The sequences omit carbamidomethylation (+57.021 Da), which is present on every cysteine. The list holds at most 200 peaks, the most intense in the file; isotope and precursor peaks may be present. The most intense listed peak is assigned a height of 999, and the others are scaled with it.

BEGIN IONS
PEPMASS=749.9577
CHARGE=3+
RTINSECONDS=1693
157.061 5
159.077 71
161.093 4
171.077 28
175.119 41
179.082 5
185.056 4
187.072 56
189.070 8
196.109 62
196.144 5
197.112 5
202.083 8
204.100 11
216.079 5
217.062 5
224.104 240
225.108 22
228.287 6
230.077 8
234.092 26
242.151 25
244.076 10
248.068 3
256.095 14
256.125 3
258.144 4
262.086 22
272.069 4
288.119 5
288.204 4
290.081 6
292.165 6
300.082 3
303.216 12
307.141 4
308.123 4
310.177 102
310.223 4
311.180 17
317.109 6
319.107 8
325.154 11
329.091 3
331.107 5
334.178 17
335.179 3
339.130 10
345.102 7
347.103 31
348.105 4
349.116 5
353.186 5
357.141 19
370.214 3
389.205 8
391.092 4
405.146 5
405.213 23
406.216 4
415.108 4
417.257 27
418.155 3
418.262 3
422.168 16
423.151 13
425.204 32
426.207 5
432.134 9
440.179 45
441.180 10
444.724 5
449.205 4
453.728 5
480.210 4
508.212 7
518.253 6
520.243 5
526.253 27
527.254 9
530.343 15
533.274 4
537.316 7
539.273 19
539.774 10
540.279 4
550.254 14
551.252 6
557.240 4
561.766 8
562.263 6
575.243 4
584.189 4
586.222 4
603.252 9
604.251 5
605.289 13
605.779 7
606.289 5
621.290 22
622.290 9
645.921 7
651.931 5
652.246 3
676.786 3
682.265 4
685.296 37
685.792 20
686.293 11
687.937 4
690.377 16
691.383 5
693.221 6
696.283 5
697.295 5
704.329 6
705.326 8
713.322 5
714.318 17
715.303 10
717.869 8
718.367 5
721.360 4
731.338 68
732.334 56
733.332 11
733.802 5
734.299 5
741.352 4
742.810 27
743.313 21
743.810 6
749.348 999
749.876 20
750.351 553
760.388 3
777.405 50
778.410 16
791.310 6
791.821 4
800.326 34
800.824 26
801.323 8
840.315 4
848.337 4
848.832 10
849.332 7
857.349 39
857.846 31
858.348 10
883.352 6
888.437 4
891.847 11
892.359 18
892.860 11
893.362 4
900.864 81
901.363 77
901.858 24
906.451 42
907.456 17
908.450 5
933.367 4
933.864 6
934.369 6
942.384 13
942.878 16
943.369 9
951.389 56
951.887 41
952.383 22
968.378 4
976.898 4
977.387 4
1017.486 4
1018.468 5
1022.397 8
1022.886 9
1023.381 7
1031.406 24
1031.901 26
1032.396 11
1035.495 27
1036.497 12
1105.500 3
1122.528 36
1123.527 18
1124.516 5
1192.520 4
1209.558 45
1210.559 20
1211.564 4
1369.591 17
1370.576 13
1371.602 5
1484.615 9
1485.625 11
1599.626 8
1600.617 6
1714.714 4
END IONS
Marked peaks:
175.119  y1 +R
303.216  y2 +K
417.257  y3 +N
530.343  y4 +I
690.377  y5 +C
777.405  y6 +S
389.205  y6^2+
906.451  y7 +E
453.728  y7^2+
1035.495  y8 +E
518.253  y8^2+
1122.528  y9 +S
561.766  y9^2+
1209.558  y10 +S
605.289  y10^2+
1369.591  y11 +C
685.296  y11^2+
1484.615  y12 +D
742.810  y12^2+
1599.626  y13 +D
800.326  y13^2+
857.349  y14^2+ +N
900.864  y15^2+ +S
951.389  y16^2+ +T
1031.406  y17^2+ +C
687.937  y17^3+
187.072  b2 +GE
347.103  b3 +C
760.388  y6-NH3
888.437  y7-H2O
444.724  y7-H2O^2+
1017.486  y8-H2O
1018.468  y8-NH3
1105.500  y9-NH3
1192.520  y10-NH3
676.786  y11-NH3^2+
733.802  y12-H2O^2+
791.821  y13-NH3^2+
848.337  y14-H2O^2+
848.832  y14-NH3^2+
891.847  y15-H2O^2+
892.359  y15-NH3^2+
942.384  y16-H2O^2+
1022.397  y17-H2O^2+
1022.886  y17-NH3^2+
329.091  b3-H2O
159.077  a2
319.107  a3
202.083  int(SN)
230.077  int(ND)
234.092  int(CT-CO)
244.076  int(CT-H2O)
262.086  int(CT)
272.069  int(EC-H2O)
290.081  int(EC)
317.109  int(SND)
331.107  int(CTS-H2O)
349.116  int(CTS)
391.092  int(DDC)
348.105  b3 isotope
418.262  y3 isotope
562.263  y9^2+ isotope
685.792  y11^2+ isotope
686.293  y11^2+ 2nd isotope
691.383  y5 isotope
734.299  y12-H2O^2+ isotope
743.313  y12^2+ isotope
743.810  y12^2+ 2nd isotope
778.410  y6 isotope
800.824  y13^2+ isotope
801.323  y13^2+ 2nd isotope
849.332  y14-NH3^2+ isotope
857.846  y14^2+ isotope
858.348  y14^2+ 2nd isotope
892.860  y15-NH3^2+ isotope
893.362  y15-NH3^2+ 2nd isotope
901.363  y15^2+ isotope
901.858  y15^2+ 2nd isotope
907.456  y7 isotope
942.878  y16-H2O^2+ isotope
951.887  y16^2+ isotope
952.383  y16^2+ 2nd isotope
1023.381  y17-NH3^2+ isotope
1031.901  y17^2+ isotope
1032.396  y17^2+ 2nd isotope
1036.497  y8 isotope
1123.527  y9 isotope
1210.559  y10 isotope
1211.564  y10 2nd isotope
1485.625  y12 isotope
1600.617  y13 isotope
ID: GECTSNDDCSSEESCINKR (very high)
Modified residues: only the fixed ones | Chemical formula: C82H134N28O40S3 | Monoisotopic mass: 2246.8474 Da | Share of listed intensity explained: 35% | Bond coverage: 17 of 18 | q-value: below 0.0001 | Protein match: Dumpy (692894, A0A8R2QU45) | Residues: 18999-19017 | Species: Bombyx mori | Neutral mass: 2246.851 Da | Order not shown by the fragments: G1-E2

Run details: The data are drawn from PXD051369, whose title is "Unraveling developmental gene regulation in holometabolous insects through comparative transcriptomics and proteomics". The sample originates from Bombyx mori. Sample conditions: material: whole animal; time: pupa, day 3 post-pupation; stage: pupa. Peptides were generated by digestion with trypsin. The peptide ions were fragmented by HCD; the mass spectrometer was Orbitrap Exploris 480.